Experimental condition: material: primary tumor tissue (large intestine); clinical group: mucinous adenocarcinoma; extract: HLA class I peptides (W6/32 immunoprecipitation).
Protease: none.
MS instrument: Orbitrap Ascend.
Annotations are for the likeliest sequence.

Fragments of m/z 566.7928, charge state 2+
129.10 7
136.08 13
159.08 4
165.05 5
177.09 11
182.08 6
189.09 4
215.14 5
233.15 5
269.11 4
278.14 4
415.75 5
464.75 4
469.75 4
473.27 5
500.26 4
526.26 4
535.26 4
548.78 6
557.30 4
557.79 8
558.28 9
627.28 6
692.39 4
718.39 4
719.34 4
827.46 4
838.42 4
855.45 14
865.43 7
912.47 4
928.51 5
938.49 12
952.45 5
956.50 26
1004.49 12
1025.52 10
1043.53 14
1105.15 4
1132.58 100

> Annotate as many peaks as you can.
136.08 = immonium Y, 159.08 = y2-H2O, 177.09 = y2, 189.09 = internal TS, 278.14 = y3, 469.75 = b7-H2O 2+, 557.79 = parent-H2O 2+, 558.28 = parent-NH3 2+, 692.39 = b5, 827.46 = a6, 838.42 = b6-NH3, 855.45 = b6, 938.49 = b7-H2O, 956.50 = b7, 1004.49 = y8, 1025.52 = b8-H2O, 1043.53 = b8, 1132.58 = parent

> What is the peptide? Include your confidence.
* KPRYFYTSA, probability 99%

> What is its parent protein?
p53 apoptosis effector related to PMP-22 (PERP, Q96FX8), residues 185 to 193.

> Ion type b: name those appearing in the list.
b5, b6, b7 and b8.

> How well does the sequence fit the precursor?
Calc. m/z 566.7929, error -0.2 ppm.